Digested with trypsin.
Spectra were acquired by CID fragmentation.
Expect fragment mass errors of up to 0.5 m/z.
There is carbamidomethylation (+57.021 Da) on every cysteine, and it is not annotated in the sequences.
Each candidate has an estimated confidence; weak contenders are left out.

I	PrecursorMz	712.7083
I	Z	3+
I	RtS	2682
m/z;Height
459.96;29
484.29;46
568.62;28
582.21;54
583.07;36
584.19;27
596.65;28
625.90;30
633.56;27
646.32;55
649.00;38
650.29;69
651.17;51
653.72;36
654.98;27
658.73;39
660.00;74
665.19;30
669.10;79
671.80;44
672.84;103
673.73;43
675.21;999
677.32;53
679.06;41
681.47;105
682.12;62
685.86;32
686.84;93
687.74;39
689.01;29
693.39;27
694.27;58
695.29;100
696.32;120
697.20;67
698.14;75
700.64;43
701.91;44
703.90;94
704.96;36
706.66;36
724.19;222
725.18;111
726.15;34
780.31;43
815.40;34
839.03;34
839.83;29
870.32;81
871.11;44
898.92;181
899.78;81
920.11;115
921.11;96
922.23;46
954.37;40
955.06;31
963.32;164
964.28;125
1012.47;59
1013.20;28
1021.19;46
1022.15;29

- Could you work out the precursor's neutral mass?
  Evaluating 3 × (m/z − 1.00728) gives 2135.103 Da.

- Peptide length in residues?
  It contains 20 residues.

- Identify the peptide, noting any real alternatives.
  1. LPEGPYSAASPVKDPQNLPR, probability 99%

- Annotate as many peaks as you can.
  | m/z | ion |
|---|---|
| 675.21 | y19+++ |
| 724.19 | y6+ |
| 725.18 | y6+ 13C |
| 815.40 | b8+ |
| 870.32 | y16++ |
| 898.92 | y17++ |
| 963.32 | y18++ |

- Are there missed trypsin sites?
  1 missed: after K13.